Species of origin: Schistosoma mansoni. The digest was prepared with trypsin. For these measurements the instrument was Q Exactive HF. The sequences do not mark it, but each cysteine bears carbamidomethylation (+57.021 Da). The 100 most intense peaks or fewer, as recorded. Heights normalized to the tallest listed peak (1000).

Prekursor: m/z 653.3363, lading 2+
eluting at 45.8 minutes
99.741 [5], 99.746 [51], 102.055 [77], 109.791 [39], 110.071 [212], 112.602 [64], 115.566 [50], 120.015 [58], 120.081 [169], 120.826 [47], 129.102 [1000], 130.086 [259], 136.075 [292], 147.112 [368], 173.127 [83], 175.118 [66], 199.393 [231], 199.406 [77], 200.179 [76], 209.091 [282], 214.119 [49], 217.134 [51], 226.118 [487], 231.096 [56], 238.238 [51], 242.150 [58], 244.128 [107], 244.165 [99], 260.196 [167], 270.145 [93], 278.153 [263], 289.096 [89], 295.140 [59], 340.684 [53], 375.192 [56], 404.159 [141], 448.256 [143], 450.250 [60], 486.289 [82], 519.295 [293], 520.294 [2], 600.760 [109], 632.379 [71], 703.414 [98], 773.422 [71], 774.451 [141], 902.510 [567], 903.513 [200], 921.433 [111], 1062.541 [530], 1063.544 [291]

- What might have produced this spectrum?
  DKCGAAAIAGLMK
Estimated confidence: 0.99

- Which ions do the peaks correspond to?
  y1 +K = 147.112 | y2 +M = 278.153 | y4 +GL = 448.256 | y5 +A = 519.295 | y6 +I = 632.379 | y7 +A = 703.414 | y8 +A = 774.451 | y10 +GA = 902.510 | y11 +C = 1062.541 | b2 +DK = 244.128 | b3 +C = 404.159 | y1-H2O = 129.102 | y1-NH3 = 130.086 | b2-H2O = 226.118 | internal AAA = 214.119 | internal IAG = 242.150 | internal CGA = 289.096 | y5 13C = 520.294 | y10 13C = 903.513 | y11 13C = 1063.544